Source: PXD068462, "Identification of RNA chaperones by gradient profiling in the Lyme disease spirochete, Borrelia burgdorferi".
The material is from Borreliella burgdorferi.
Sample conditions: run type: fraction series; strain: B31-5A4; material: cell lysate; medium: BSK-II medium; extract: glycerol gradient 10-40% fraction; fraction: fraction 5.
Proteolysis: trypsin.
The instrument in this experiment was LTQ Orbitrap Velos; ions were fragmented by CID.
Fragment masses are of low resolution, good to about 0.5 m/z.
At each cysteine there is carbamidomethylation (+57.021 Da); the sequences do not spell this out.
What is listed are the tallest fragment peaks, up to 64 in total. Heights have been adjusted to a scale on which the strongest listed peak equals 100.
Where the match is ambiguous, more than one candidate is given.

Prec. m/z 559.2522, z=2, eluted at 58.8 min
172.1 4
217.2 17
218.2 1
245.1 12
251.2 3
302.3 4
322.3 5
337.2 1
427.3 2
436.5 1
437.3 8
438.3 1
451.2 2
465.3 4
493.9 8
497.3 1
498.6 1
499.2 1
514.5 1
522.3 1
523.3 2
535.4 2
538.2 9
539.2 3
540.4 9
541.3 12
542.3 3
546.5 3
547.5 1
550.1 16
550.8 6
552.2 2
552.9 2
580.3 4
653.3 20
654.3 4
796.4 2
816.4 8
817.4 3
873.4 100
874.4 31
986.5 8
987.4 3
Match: MLGYDSEFR
Est. probability: 0.99
Next best: -
Calculated mass: 1116.4910 Da; Bonds covered: 7 of 8; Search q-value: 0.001; Source protein: Neutrophil activating protein A (NapA) (napA, O51633); Location: 73-81
Peak assignments: 217.2 [a2], 245.1 [b2], 302.3 [b3], 322.3 [y2], 451.2 [y3], 465.3 [b4], 493.9 [y8^2], 538.2 [y4], 539.2 [y4 iso1], 550.1 [precursor-H2O^2], 580.3 [b5], 653.3 [y5], 654.3 [y5 iso1], 796.4 [b7], 816.4 [y6], 817.4 [y6 iso1], 873.4 [y7], 874.4 [y7 iso1], 986.5 [y8], 987.4 [y8 iso1]